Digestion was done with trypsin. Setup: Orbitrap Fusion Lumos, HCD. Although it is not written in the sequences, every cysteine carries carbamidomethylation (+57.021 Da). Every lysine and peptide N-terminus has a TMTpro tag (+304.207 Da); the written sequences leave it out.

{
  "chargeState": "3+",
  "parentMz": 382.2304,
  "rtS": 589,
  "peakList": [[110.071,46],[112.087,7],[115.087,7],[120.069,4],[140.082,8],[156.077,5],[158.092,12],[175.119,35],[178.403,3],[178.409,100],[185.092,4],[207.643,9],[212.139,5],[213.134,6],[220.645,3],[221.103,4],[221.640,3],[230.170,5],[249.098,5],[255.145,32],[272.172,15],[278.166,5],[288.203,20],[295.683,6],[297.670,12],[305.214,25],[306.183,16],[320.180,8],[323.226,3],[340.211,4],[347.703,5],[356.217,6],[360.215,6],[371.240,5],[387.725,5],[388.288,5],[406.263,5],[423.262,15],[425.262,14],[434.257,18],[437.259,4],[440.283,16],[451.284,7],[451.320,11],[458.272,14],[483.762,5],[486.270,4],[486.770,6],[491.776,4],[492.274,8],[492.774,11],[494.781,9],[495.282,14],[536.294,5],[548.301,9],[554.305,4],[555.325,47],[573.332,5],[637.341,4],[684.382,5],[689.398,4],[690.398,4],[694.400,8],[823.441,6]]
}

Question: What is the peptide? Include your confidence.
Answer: {"ERPSVPR": "99%"}

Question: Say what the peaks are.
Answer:
112.087 → immonium R-NH3
158.092 → y1-NH3
175.119 → y1
255.145 → y2-NH3
272.172 → y2
278.166 → y5++
295.683 → b2++
305.214 → intact tag
347.703 → y6-NH3++
356.217 → y6++
371.240 → y3
387.725 → b4++
406.263 → a1
434.257 → b1
437.259 → b5++
458.272 → y4
555.325 → y5
573.332 → b2-NH3
694.400 → y6-NH3

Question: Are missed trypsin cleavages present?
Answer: Zero missed sites.

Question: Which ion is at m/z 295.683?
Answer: The peak at m/z 295.683 is b2++: the first 2 residues (ER), charge 2+.

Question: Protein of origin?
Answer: Peroxynitrite isomerase THAP4 (THAP4, Q8WY91), residues 247 to 253.